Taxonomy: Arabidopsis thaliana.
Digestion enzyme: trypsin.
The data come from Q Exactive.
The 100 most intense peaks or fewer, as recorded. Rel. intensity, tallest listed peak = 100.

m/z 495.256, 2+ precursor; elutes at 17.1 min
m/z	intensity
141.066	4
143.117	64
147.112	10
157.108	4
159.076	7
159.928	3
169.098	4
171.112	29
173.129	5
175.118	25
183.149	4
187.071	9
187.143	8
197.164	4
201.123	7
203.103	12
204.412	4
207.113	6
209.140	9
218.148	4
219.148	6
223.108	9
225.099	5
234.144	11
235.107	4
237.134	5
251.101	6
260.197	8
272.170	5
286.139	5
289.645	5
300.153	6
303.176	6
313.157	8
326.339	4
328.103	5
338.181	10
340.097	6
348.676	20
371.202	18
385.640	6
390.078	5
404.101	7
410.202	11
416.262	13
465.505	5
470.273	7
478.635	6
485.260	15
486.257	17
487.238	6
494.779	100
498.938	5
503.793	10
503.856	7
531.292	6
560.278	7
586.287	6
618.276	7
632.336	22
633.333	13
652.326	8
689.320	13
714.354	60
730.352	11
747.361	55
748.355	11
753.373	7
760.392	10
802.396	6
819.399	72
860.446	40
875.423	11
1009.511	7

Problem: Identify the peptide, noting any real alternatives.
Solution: AVADYVHSK (confidence 0.99)

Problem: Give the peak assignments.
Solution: 819.399: y7; 143.117: a2; 171.112: b2; 371.202: y3; 730.352: y6-18; 748.355: y6; 234.144: y2; 410.202: y7^2+; 147.112: y1; 470.273: y4; 286.139: internal VAD

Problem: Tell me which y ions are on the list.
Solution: y1, y2, y3, y4, y6 and y7.

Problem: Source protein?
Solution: Alpha-galactosidase 1 (AGAL1, Q9FT97), residues 123 to 131 (not unique: other genes encoding it, 1).

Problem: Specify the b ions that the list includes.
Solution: b2.